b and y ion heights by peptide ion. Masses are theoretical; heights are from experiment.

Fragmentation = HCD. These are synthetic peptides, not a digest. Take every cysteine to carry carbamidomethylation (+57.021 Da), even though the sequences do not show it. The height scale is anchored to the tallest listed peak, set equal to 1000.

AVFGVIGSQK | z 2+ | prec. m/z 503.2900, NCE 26
(147.11 32) y1
(171.11 494) b2
(266.66 2) y5(2+)
(275.17 22) y2
(316.19 25) y6(2+)
(318.18 72) b3
(344.70 2) y7(2+)
(362.20 60) y3
(375.20 139) b4
(418.24 696) y8(2+)
(419.22 353) y4
(467.77 30) y9(2+)
(474.27 92) b5
(532.31 513) y5
(587.36 18) b6
(631.38 167) y6
(644.38 7) b7
(688.40 605) y7
(731.41 2) b8
(835.47 1000) y8
(859.47 6) b9
(934.54 10) y9

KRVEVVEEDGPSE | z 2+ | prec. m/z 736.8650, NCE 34
(148.06 107) y1
(235.09 274) y2
(285.20 71) b2
(332.15 1000) y3
(356.23 22) b6(2+)
(384.27 34) b3
(389.17 417) y4
(420.75 38) b7(2+)
(485.27 25) b8(2+)
(504.19 90) y5
(513.31 257) b4
(542.79 68) b9(2+)
(571.30 99) b10(2+)
(612.38 313) b5
(619.82 99) b11(2+)
(633.24 42) y6
(663.34 76) b12(2+)
(711.45 382) b6
(762.28 29) y7
(840.49 366) b7
(861.35 15) y8
(969.54 279) b8
(1084.56 540) b9
(1141.58 609) b10
(1344.63 8) y12

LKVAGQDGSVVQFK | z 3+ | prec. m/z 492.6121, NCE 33
(147.11 360) y1
(242.19 235) b2
(261.16 39) y4(2+)
(294.18 487) y2
(310.69 48) y5(2+)
(341.25 98) b3
(356.70 64) b7(2+)
(412.29 132) b4
(422.24 379) y3
(469.31 61) b5
(521.31 1000) y4
(597.37 61) b6
(620.38 418) y5
(681.87 64) y13(2+)
(707.41 259) y6
(712.40 70) b7
(764.43 210) y7
(769.42 49) b8
(856.45 111) b9
(879.46 150) y8
(1064.54 28) y10

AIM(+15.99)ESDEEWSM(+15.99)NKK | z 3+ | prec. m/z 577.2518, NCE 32
(147.11 157) y1
(185.13 711) b2
(268.65 10) y4(2+)
(275.21 94) y2
(312.16 74) y5(2+)
(332.16 197) b3
(389.25 132) y3
(405.20 163) y6(2+)
(461.21 48) b4
(469.72 67) y7(2+)
(534.24 130) y8(2+)
(536.29 135) y4
(548.24 18) b5
(591.76 105) y9(2+)
(623.32 577) y5
(635.27 438) y10(2+)
(699.80 455) y11(2+)
(773.31 1000) y12(2+)
(809.40 351) y6
(829.86 16) y13(2+)
(938.44 130) y7
(1067.48 82) y8
(1182.51 83) y9
(1269.54 147) y10
(1398.58 22) y11

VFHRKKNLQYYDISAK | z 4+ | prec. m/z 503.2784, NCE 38
(147.11 1000) y1
(209.64 36) y4(2+)
(218.15 326) y2
(247.14 87) b2
(305.18 527) y3
(384.20 70) b3
(418.27 232) y4
(493.27 35) b11(3+)
(494.24 60) y8(2+)
(533.29 403) y5
(576.34 128) b9(2+)
(657.88 119) b10(2+)
(668.40 55) b5
(696.36 127) y6
(796.92 83) b12(2+)

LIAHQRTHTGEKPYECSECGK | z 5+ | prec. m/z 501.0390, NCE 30
(147.11 223) y1
(204.13 343) y2
(227.18 456) b2
(364.16 977) y3
(370.64 130) y6(2+)
(479.27 105) b8(2+)
(493.21 391) y4
(561.24 362) y14(3+)
(580.24 911) y5
(587.97 193) b15(3+)
(622.83 148) b11(2+)
(689.64 1000) y17(3+)
(722.30 250) y12(2+)
(735.33 447) y18(3+)
(740.27 679) y6
(759.00 270) y19(3+)
(772.82 255) y13(2+)
(869.31 308) y7
(1032.38 133) y8
(1129.43 314) y9